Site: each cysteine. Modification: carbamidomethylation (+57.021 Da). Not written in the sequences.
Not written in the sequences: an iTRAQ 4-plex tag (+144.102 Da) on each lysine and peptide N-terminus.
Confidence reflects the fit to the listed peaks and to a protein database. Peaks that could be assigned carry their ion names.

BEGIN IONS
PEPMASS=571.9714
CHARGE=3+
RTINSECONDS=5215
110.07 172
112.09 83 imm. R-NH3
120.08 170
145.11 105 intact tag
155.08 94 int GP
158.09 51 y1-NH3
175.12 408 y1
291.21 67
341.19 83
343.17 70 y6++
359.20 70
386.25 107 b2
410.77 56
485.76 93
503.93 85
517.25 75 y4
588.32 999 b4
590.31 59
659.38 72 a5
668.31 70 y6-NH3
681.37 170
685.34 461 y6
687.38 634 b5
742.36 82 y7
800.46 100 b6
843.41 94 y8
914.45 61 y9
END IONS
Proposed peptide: LQSDVLATGPANNNR
Confidence: very high, 99%
Theoretical neutral mass: 1712.8927 Da | Precursor error: -0.2 ppm | Bond coverage: 9 of 14 | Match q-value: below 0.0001 | Protein match: DENN domain-containing protein 5B (Dennd5b, A2RSQ0) | Location: 658-672 | Stretches of unproven order: L1-Q2, S3-D4, P10-A11

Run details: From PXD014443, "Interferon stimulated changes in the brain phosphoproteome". The sample under study is from Mus musculus. Experimental condition: material: primary astrocytes; extract: singly phosphorylated peptides; fraction: 2. Protease: trypsin. Acquisition was done on Q Exactive.